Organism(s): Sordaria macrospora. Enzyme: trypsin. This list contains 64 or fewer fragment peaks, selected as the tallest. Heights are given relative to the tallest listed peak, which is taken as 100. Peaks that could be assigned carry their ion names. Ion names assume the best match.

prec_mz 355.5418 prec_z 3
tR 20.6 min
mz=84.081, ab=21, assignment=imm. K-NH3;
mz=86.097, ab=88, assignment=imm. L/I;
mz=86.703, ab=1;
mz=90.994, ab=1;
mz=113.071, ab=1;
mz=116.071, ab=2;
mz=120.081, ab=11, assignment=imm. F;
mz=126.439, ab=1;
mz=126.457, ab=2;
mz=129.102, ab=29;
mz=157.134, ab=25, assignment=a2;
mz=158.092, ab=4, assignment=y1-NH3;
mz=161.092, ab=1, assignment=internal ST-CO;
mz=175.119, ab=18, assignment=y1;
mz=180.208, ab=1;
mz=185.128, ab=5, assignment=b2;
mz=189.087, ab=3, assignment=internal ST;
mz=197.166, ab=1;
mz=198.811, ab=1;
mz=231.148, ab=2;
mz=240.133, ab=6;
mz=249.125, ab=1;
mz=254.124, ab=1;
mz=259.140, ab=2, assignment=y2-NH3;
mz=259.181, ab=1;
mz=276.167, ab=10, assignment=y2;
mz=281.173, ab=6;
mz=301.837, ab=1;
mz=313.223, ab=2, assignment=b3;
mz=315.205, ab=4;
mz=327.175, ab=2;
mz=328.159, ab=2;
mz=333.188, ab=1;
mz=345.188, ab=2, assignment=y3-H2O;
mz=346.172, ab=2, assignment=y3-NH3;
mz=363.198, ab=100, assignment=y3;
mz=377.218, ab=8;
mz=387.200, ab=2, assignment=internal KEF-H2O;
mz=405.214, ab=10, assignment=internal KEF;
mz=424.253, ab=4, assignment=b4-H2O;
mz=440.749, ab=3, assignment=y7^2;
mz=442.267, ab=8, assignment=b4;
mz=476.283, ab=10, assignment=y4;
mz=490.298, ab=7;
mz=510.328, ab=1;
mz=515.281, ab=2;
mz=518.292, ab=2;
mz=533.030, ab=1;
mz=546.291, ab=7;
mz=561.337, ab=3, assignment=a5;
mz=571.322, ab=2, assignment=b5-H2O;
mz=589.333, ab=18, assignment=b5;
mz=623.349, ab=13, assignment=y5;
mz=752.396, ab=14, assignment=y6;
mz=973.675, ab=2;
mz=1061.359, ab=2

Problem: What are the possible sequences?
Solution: AIKEFISTR
Estimated confidence: secure, 99%